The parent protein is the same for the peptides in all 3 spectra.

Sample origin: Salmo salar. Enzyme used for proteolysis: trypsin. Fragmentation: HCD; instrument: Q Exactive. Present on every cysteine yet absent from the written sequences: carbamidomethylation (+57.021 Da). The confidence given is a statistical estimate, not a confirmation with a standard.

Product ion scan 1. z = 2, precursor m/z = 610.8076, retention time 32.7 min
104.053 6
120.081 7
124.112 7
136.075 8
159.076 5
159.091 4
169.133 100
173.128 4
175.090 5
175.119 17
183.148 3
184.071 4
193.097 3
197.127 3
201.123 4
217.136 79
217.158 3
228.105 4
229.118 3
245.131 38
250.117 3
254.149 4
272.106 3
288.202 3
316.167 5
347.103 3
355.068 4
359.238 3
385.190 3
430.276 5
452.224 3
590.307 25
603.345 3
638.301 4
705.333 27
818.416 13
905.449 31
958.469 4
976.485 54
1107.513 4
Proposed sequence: LMASLDCAALR [near certain]
Annotation:
104.053	M immonium
159.076	internal AS
173.128	internal SL-28
175.119	y1
201.123	internal SL
217.136	a2
229.118	internal LD
245.131	b2
288.202	y2
316.167	b3
347.103	internal DCA
359.238	y3
385.190	b4-18
430.276	y4
590.307	y5
705.333	y6
818.416	y7
905.449	y8
958.469	y9-18
976.485	y9

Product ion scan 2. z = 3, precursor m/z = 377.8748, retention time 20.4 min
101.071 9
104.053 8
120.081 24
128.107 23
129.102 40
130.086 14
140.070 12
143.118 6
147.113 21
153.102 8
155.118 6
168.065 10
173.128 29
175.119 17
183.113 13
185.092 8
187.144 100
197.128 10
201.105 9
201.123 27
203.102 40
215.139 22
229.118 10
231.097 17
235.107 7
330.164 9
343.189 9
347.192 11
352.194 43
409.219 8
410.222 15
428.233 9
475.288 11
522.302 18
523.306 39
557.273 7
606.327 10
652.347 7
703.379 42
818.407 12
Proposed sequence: VTLDPMKAEK [near certain]
Annotation:
104.053	M immonium
129.102	y1-18
130.086	y1-17
147.113	y1
173.128	a2
183.113	b2-18
201.123	b2
330.164	y3-17
343.189	y6-18^2
347.192	y3
352.194	y6^2
428.233	internal PMKA
475.288	y4
557.273	internal PMKAE
606.327	y5
703.379	y6
818.407	y7

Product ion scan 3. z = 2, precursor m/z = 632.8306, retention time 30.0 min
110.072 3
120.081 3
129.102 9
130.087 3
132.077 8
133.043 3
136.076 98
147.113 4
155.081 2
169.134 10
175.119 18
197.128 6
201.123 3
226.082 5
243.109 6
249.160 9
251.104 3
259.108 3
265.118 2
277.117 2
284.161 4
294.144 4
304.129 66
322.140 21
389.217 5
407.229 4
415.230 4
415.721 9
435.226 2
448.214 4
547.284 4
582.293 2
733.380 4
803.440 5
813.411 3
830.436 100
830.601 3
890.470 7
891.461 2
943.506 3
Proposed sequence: GTYIPVSVASDR [near certain]
Annotation:
136.076	Y immonium
169.134	internal PV-28
175.119	y1
197.128	internal PV
265.118	internal TY
284.161	internal PVS
294.144	a3
304.129	b3-18
322.140	b3
407.229	a4
415.721	y8^2
435.226	b4
448.214	y4
547.284	y5
733.380	y7
813.411	y8-17
830.436	y8

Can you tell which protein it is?
protein-glutamine gamma-glutamyltransferase (F13A, C0H9Z9).

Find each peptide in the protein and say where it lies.
GTYIPVSVASDR (123-134), VTLDPMKAEK (580-589), LMASLDCAALR (710-720).

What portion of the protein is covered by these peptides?
5% (33 of 732 residues).